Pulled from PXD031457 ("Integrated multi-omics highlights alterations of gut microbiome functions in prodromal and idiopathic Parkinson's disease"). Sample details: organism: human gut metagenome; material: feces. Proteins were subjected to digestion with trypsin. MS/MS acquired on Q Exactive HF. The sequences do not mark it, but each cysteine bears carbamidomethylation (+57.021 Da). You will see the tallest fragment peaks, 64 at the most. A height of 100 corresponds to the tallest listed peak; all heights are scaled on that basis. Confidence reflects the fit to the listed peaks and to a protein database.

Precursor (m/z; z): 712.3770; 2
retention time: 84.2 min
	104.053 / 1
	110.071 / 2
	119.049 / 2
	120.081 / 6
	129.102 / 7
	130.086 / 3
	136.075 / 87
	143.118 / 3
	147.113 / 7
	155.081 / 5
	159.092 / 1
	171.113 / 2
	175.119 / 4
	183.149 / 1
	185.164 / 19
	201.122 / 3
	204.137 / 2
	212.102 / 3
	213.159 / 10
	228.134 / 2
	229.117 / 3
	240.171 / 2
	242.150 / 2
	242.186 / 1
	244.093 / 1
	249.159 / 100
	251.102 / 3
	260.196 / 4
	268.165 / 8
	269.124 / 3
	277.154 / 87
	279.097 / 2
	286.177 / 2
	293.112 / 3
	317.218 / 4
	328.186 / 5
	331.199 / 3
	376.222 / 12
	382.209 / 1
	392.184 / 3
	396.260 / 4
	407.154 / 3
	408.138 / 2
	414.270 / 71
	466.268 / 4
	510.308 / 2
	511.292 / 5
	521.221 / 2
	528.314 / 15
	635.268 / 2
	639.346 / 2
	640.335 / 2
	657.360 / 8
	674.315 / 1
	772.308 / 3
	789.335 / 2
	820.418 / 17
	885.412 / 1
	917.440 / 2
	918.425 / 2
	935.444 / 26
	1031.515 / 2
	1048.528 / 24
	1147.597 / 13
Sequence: YLVLDYENPGLK (confident)
Modified residues: none | Formula: C67H102N14O20 | Explained intensity: 92% | Order taken from the database: Y1-L2
Ions assigned: 129.102 y1-H2O; 130.086 y1-NH3; 136.075 Y immonium; 143.118 internal GL-CO; 147.113 y1; 155.081 internal PG; 171.113 internal GL; 185.164 internal LV-CO; 201.122 internal LD-CO; 212.102 internal NP; 213.159 internal LV; 229.117 internal LD; 242.186 y2-H2O; 244.093 internal EN; 249.159 a2; 251.102 internal DY-CO; 260.196 y2; 268.165 internal PGL; 269.124 internal NPG; 277.154 b2; 279.097 internal DY; 293.112 internal YE; 317.218 y3; 328.186 internal VLD; 376.222 b3; 382.209 internal NPGL; 392.184 internal LDY; 396.260 y4-H2O; 407.154 internal YEN; 408.138 internal DYE; 414.270 y4; 511.292 y5-NH3; 521.221 internal LDYE; 528.314 y5; 639.346 y6-H2O; 640.335 y6-NH3; 657.360 y6; 820.418 y7; 917.440 y8-H2O; 918.425 y8-NH3; 935.444 y8; 1048.528 y9; 1147.597 y10